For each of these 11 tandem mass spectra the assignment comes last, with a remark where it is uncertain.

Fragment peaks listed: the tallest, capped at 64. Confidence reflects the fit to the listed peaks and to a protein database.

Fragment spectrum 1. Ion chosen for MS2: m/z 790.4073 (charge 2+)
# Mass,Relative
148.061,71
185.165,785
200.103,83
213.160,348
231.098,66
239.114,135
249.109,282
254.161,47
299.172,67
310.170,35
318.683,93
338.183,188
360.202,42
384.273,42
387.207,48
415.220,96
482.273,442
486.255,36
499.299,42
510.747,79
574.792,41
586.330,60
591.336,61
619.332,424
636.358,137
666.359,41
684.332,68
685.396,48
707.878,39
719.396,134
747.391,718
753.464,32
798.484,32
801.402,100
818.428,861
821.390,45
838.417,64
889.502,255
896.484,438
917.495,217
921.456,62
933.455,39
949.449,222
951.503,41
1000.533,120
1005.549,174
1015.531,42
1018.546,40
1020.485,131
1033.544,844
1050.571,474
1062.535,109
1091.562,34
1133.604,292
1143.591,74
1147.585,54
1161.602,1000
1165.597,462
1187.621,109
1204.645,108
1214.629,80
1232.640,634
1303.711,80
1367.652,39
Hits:
  VISDPRIDHQAVTE - 0.99
Annotated peaks:
1161.602 → b10
1033.544 → b9
185.165 → a2
747.391 → internal PRIDHQ
1232.640 → b11
1165.597 → y10
482.273 → internal DPRI
896.484 → b8
619.332 → internal PRIDH
213.160 → b2
1133.604 → a10
249.109 → y2
1005.549 → a9
1204.645 → a11
415.220 → b4
200.103 → internal QA
1214.629 → b11-H2O
1143.591 → b10-H2O
148.061 → y1
684.332 → y6
299.172 → internal QAV
231.098 → y2-H2O
1147.585 → y10-H2O
254.161 → internal PR
1015.531 → b9-H2O
574.792 → y10-NH3++
666.359 → b12++
707.878 → b13-H2O++
1367.652 → y12

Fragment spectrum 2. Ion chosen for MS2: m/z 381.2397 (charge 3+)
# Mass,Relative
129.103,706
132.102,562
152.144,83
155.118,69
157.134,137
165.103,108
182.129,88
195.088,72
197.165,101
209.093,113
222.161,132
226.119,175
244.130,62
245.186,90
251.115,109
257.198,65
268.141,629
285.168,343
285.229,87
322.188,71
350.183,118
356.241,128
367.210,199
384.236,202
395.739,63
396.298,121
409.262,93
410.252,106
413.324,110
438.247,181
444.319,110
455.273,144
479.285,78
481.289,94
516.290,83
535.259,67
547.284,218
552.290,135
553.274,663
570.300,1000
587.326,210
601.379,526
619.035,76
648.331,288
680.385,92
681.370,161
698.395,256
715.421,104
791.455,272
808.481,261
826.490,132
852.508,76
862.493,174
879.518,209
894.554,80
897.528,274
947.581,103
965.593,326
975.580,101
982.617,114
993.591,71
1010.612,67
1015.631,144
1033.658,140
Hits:
  QRVADKKALL - 0.99
Annotated peaks:
570.300 → b5
553.274 → b5-NH3
268.141 → b2-NH3
132.102 → y1
285.168 → b2
897.528 → b8
808.481 → b7-H2O
698.395 → b6
879.518 → b8-H2O
384.236 → b3
367.210 → b3-NH3
438.247 → b4-NH3
681.370 → b6-NH3
455.273 → b4
552.290 → b5-H2O
826.490 → b7
356.241 → a3
982.617 → a9
444.319 → y4
680.385 → b6-H2O
245.186 → y2
993.591 → b9-NH3
1010.612 → b9
257.198 → internal KK
244.130 → internal DK

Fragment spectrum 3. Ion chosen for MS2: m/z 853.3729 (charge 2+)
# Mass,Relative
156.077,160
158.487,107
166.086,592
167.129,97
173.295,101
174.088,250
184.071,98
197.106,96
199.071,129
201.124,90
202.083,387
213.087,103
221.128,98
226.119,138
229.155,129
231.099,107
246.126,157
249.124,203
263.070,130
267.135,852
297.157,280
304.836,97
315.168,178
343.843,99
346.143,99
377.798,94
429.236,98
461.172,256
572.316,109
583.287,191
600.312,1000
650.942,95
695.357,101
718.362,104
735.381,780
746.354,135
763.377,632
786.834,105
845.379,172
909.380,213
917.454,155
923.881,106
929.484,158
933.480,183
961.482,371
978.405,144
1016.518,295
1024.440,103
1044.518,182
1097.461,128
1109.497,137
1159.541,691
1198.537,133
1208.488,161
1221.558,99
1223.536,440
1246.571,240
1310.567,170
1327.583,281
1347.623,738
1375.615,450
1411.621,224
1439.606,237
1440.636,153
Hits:
  NSIERYPTM[Oxidation]DSETF - 0.99
Annotated peaks:
600.312 → b5
267.135 → y2
735.381 → a6
1159.541 → b10-CH4SO
763.377 → b6
166.086 → y1
1375.615 → b12-CH4SO
1223.536 → b10
202.083 → b2
961.482 → b8
1327.583 → y11-CH4SO
297.157 → b3-H2O
461.172 → internal PTM[Oxidation]D
174.088 → a2
1246.571 → b11-CH4SO
1439.606 → b12
1411.621 → a12
249.124 → y2-H2O
583.287 → b5-NH3
933.480 → a8
1044.518 → b9-CH4SO
315.168 → b3
1310.567 → b11
746.354 → b6-NH3
1198.537 → y10-CH4SO
263.070 → internal M[Oxidation]D
572.316 → a5
231.099 → internal ET
213.087 → internal ET-H2O
346.143 → internal PTM[Oxidation]
184.071 → b2-H2O
201.124 → internal SI

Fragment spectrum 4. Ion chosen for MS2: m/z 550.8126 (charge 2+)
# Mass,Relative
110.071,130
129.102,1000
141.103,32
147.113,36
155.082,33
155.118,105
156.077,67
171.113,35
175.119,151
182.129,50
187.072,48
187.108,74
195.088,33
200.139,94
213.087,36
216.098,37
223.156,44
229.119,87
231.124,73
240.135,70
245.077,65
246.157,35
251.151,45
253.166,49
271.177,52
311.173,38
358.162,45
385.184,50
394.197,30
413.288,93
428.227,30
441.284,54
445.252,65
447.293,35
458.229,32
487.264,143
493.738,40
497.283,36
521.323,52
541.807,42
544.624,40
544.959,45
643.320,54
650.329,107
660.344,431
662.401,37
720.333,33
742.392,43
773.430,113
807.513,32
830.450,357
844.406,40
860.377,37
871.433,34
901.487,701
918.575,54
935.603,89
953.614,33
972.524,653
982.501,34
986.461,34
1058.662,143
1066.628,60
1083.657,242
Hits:
  KAAGISQAQAR - 0.99
Annotated peaks:
901.487 → y9
972.524 → y10
660.344 → y6
830.450 → y8
175.119 → y1
773.430 → y7
200.139 → b2
413.288 → a5
445.252 → y4
441.284 → b5
643.320 → y6-NH3
271.177 → b3
182.129 → b2-H2O
253.166 → b3-H2O
541.807 → precursor-H2O++
311.173 → b4-NH3
216.098 → internal SQ
246.157 → y2
171.113 → internal GI
428.227 → y4-NH3

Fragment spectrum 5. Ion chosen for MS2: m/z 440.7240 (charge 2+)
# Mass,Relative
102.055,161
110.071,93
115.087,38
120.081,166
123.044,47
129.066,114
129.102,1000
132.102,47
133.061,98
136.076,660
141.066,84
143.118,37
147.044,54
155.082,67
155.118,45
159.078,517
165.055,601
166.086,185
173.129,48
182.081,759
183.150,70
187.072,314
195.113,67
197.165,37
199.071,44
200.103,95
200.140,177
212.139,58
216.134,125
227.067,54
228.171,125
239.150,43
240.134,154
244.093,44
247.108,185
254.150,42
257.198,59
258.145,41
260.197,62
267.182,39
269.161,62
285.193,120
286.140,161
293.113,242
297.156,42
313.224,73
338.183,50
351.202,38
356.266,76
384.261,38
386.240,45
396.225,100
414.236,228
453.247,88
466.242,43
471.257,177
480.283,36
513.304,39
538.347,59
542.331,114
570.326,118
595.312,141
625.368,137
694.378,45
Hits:
  DAVKGVEY - 0.99
Annotated peaks:
182.081 → y1
136.076 → imm(Y)
159.078 → a2
187.072 → b2
293.113 → y2-H2O
414.236 → b4
471.257 → b5
102.055 → imm(E)
286.140 → b3
595.312 → y5
228.171 → internal VK
285.193 → internal VKG
570.326 → b6
542.331 → a6
396.225 → b4-H2O
453.247 → b5-H2O
386.240 → a4
694.378 → y6
258.145 → a3
384.261 → internal VKGV

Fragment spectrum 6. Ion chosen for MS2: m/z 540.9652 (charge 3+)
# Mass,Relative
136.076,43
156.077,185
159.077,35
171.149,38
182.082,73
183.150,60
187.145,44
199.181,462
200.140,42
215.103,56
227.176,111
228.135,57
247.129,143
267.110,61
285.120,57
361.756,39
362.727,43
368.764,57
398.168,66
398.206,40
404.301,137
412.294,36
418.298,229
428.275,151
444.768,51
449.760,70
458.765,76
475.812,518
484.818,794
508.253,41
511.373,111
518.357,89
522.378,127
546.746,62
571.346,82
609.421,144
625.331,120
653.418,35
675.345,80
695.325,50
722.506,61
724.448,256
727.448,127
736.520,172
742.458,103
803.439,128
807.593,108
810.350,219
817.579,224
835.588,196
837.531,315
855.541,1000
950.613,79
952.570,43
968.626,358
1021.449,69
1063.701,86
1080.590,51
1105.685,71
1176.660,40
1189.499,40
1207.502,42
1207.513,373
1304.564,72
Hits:
  NNKGAKGNLVVQIEH - 0.60
Annotated peaks:
156.077 → y1
625.331 → y5
267.110 → y2-H2O
285.120 → y2
508.253 → y4-H2O
398.206 → y3

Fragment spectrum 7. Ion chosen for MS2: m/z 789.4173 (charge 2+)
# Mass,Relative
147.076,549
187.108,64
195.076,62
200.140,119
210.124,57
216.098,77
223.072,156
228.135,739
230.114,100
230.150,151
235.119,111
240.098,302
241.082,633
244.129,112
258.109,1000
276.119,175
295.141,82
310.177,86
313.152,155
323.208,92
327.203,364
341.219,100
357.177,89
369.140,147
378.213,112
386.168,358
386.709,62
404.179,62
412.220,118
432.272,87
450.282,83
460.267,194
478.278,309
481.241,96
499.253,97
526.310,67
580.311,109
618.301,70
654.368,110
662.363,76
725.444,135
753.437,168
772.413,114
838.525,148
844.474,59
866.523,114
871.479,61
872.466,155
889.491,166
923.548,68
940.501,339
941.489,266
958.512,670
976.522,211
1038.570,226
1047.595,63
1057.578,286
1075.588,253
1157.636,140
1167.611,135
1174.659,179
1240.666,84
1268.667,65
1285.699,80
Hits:
  ARQVAQVIGN[Deamidated]ETKY - 0.90
Annotated peaks:
1038.570 → b10
753.437 → b7
838.525 → a8
1167.611 → b11
725.444 → a7
866.523 → b8
654.368 → b6
310.177 → y2
1240.666 → a12
923.548 → b9
526.310 → b5
1268.667 → b12
Probably co-isolated: QVIHPSQVSVVQEQ, charge 2, m/z 789.42; its peaks: y1 147.076, b2 228.135, y2 276.119, b3 341.219, y3 404.179, b4 478.278, b6 662.363, b8 889.491, b9 976.522, b10 1075.588, b11 1174.659

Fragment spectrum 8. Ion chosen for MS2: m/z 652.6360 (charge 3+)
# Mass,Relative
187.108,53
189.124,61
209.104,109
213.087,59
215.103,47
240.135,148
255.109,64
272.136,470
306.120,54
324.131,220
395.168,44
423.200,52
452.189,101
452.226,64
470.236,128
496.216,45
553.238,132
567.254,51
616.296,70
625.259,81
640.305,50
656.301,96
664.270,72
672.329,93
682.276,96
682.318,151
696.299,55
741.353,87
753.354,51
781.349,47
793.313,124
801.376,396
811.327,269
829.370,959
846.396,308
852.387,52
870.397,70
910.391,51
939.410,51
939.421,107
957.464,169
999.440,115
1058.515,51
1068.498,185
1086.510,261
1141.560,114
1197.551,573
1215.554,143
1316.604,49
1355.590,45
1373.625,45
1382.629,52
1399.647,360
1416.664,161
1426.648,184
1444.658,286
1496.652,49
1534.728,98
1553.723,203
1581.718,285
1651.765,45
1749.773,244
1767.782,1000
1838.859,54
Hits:
  RDPTETEKEETGAHADVA - 0.99
Annotated peaks:
1767.782 → b16
829.370 → b7
1197.551 → b10-H2O
272.136 → b2
801.376 → a7
1444.658 → b13
1581.718 → b14
1086.510 → b9
1749.773 → b16-H2O
324.131 → internal HAD
1553.723 → a14
1068.498 → b9-H2O
1426.648 → b13-H2O
957.464 → b8
1416.664 → a13
682.318 → b6-H2O
1215.554 → b10
470.236 → b4
999.440 → y10
209.104 → internal AH
741.353 → y8
870.397 → y9
452.226 → b4-H2O
255.109 → b2-NH3
189.124 → y2
213.087 → internal DP
187.108 → internal DV-CO
852.387 → y9-H2O
423.200 → internal HADV
1058.515 → a9
640.305 → y7
1316.604 → b11
215.103 → internal DV
1373.625 → b12
395.168 → internal AHAD

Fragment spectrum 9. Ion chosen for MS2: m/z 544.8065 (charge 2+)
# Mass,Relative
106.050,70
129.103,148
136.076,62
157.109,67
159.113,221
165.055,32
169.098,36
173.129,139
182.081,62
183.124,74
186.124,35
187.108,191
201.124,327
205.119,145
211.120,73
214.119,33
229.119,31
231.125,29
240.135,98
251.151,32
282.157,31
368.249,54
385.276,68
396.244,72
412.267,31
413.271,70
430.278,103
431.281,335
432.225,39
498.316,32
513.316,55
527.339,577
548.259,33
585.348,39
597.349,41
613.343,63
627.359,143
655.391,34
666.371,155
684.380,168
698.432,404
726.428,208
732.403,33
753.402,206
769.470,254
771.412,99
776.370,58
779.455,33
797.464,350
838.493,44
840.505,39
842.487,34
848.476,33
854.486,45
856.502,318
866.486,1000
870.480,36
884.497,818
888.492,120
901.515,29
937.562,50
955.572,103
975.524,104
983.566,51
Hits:
  LSGVRNVASVS - 0.99
Annotated peaks:
866.486 → b9-H2O
884.497 → b9
698.432 → a7
797.464 → b8
201.124 → b2
856.502 → a9
769.470 → a8
726.428 → b7
187.108 → y2-H2O
205.119 → y2
627.359 → b6
173.129 → a2
888.492 → y9
975.524 → y10
955.572 → a10
240.135 → b3-H2O
106.050 → y1
513.316 → b5
983.566 → b10
870.480 → y9-H2O
186.124 → internal NV-CO
779.455 → b8-H2O
214.119 → internal NV
732.403 → y7

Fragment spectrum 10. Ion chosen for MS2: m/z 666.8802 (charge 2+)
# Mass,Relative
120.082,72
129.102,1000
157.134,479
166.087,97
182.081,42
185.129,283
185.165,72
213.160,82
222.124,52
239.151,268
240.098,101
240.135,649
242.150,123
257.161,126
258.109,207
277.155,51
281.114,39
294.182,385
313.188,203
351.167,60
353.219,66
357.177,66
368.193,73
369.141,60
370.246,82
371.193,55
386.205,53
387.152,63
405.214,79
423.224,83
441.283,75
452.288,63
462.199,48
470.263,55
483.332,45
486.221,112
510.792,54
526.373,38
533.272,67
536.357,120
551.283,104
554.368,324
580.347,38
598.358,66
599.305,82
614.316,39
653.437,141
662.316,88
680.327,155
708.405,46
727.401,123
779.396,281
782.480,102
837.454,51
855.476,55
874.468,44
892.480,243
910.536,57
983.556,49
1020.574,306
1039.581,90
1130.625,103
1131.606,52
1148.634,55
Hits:
  ALQKIVEQEKF - 0.99
Annotated peaks:
157.134 → a2
294.182 → y2
554.368 → b5
1020.574 → y8
185.129 → b2
779.396 → y6
892.480 → y7
258.109 → internal EQ
313.188 → b3
680.327 → y5
653.437 → b6
257.161 → internal QK
242.150 → internal LQ
536.357 → b5-H2O
486.221 → internal VEQE
551.283 → y4
1130.625 → y9-H2O
782.480 → b7
240.098 → internal EQ-H2O
166.087 → y1
1039.581 → b9
662.316 → y5-H2O
423.224 → y3
213.160 → internal IV
370.246 → internal LQK
405.214 → y3-H2O
441.283 → b4
368.193 → internal QEK-H2O
185.165 → internal IV-CO
120.082 → imm(F)
533.272 → y4-H2O
357.177 → internal VEQ
387.152 → internal EQE
369.141 → internal EQE-H2O
910.536 → b8
1148.634 → y9
470.263 → internal IVEQ
510.792 → y8++
386.205 → internal QEK
1131.606 → y9-NH3
277.155 → y2-NH3
483.332 → internal LQKI
874.468 → y7-H2O
526.373 → a5

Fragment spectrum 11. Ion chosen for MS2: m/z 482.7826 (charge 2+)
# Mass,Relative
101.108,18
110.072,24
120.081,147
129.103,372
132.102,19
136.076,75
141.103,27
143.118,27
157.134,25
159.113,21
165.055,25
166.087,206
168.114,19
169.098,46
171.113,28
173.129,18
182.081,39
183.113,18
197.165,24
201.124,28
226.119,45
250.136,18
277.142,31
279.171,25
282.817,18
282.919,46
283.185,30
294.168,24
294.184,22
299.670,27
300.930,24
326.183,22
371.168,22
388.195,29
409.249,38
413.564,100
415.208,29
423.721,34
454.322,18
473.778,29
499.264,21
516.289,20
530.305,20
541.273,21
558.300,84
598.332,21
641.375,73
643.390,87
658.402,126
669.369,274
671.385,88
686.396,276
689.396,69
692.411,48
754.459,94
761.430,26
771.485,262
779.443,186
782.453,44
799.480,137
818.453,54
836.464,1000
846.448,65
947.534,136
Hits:
  KGSSRVAIF - 0.99
Annotated peaks:
836.464 → y8
686.396 → b7
669.369 → b7-NH3
771.485 → a8
166.087 → y1
779.443 → y7
120.081 → imm(F)
799.480 → b8
658.402 → a7
818.453 → y8-H2O
692.411 → y6
169.098 → b2-NH3
782.453 → b8-NH3
388.195 → internal GSSR
473.778 → precursor-H2O++
171.113 → internal VA
299.670 → b6-NH3++
143.118 → internal VA-CO
761.430 → y7-H2O
279.171 → y2
598.332 → b6-NH3
499.264 → b5-NH3
516.289 → b5
168.114 → b2-H2O
101.108 → a1
250.136 → b5-NH3++

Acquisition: The biological source of the sample is Caenorhabditis elegans. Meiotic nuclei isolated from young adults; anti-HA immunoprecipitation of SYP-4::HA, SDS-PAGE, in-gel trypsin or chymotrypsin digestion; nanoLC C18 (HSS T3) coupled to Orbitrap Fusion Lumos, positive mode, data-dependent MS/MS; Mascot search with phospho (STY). Enzyme: chymotrypsin.